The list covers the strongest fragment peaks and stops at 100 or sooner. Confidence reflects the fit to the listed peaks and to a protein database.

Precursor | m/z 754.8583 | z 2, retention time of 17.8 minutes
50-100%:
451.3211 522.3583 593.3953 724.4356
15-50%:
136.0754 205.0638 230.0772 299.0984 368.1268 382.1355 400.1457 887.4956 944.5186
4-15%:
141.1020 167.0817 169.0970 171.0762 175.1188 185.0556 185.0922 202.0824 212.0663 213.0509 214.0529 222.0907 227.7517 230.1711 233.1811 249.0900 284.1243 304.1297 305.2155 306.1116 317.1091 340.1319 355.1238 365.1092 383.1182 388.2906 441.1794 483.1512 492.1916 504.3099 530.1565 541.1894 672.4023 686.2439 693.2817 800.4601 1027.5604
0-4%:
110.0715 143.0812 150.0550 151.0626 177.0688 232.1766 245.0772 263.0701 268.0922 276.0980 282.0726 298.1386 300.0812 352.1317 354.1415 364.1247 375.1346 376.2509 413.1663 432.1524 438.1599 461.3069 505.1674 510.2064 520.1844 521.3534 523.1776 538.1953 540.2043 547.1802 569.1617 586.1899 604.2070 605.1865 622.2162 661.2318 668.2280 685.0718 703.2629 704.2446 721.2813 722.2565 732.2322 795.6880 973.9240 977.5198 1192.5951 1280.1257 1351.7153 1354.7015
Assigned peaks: 136.0754 (Y immonium) | 143.0812 (AA internal) | 177.0688 (M[Oxidation]G-CO internal) | 202.0824 (a2) | 205.0638 (M[Oxidation]G internal) | 212.0663 (b2-H2O) | 213.0509 (b2-NH3) | 230.0772 (b2) | 249.0900 (TM[Oxidation] internal) | 299.0984 (b3-H2O) | 300.0812 (b3-NH3) | 305.2155 (cleaved tag) | 306.1116 (TM[Oxidation]G internal) | 317.1091 (b3) | 352.1317 (GYM internal) | 368.1268 (M[Oxidation]GY internal) | 400.1457 (b4-H2O) | 451.3211 (y1) | 522.3583 (y2) | 547.1802 (b5-H2O) | 593.3953 (y3) | 604.2070 (b6-H2O) | 605.1865 (b6-NH3) | 622.2162 (b6) | 721.2813 (b7-CH4SO) | 724.4356 (y4) | 887.4956 (y5) | 944.5186 (y6) | 1027.5604 (y7-CH4SO) | 1192.5951 (y8)
Potential peptides:
1. DNSTM[Oxidation]GYMAAK[TMTpro] | 99%
Modified residues: oxidation on M5 and a TMTpro tag on K11
Precursor error: +3.2 ppm
Explained intensity: 67%
Backbone bonds with an ion: 8 of 10
Protein: Heat shock protein HSP 90-alpha (HSP90AA1, P07900)
Protein positions: 621-631
Observed mass: 1507.702 Da
Residues whose order the peaks leave open: D1-N2, T4-M5

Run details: The biological source of the sample is Homo sapiens. Sample details: material: cells. Proteins were proteolysed with trypsin. These are HCD spectra.